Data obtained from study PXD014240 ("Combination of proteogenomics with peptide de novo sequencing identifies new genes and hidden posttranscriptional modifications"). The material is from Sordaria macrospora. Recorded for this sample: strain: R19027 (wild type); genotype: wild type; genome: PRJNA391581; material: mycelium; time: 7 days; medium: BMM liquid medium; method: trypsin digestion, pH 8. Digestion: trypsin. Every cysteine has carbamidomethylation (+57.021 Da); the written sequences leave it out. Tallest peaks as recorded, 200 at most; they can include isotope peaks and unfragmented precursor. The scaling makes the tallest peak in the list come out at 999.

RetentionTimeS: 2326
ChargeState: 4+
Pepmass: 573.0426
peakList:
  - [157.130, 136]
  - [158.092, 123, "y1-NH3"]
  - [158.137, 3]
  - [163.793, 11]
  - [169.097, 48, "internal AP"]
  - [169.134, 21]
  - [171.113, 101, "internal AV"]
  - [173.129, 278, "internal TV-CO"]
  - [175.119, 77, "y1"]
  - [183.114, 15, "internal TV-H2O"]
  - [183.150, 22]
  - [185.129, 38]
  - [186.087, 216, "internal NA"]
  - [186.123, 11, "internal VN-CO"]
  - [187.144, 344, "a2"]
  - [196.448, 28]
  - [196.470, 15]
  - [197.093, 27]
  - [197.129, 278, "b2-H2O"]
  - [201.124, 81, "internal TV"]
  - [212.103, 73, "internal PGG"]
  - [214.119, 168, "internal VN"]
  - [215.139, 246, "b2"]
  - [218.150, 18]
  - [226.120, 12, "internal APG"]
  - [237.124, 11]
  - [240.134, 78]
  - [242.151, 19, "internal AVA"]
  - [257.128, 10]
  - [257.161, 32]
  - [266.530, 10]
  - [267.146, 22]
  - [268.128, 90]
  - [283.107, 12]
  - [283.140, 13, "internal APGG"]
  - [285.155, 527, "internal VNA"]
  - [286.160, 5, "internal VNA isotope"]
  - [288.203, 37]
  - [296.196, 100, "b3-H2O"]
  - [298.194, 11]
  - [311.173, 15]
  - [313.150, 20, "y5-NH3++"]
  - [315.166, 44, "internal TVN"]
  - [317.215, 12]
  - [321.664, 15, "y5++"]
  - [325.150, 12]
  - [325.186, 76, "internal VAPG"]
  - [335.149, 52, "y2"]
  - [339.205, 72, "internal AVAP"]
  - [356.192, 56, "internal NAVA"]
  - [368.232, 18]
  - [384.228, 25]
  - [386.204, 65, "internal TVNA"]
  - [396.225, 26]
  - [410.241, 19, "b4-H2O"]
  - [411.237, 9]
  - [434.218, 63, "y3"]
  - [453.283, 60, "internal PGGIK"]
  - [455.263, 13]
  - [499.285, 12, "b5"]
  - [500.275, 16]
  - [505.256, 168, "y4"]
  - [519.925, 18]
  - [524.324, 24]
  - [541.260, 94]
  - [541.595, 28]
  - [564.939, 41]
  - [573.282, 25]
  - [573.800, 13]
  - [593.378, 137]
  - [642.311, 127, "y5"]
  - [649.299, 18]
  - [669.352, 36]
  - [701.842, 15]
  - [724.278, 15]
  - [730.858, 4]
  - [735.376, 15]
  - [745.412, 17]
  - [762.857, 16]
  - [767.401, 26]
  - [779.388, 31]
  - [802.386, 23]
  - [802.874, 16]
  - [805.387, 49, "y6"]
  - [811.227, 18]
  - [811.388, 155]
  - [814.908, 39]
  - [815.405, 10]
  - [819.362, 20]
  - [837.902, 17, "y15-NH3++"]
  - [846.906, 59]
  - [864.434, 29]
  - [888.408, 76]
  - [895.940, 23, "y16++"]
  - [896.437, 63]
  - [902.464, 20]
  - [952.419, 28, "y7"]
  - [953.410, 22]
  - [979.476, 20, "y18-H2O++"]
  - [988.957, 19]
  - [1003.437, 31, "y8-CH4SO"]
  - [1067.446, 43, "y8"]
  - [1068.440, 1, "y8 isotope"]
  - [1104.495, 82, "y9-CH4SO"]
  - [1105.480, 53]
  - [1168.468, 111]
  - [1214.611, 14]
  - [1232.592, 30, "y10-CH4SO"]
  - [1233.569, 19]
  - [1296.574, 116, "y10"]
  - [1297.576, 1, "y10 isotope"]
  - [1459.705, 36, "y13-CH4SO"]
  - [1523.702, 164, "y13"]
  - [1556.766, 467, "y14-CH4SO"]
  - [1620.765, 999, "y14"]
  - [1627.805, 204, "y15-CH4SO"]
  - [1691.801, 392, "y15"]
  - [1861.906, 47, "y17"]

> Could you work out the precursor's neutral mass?
2288.141 Da. Working: subtract the proton mass 1.00728 from the m/z, then multiply by 4.

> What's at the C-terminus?
Arginine, symbol R.

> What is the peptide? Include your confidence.
- ITVNAVAPGGIKTDM[Oxidation]YHAVCR (confidence 0.99)

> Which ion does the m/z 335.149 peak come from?
m/z 335.149 is y2: the last 2 residues (CR), charge 1+.

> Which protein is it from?
Putative trihydroxynaphthalene reductase (tih, A7DWM6), residues 201 to 221; the same sequence is also encoded elsewhere (other genes: 1).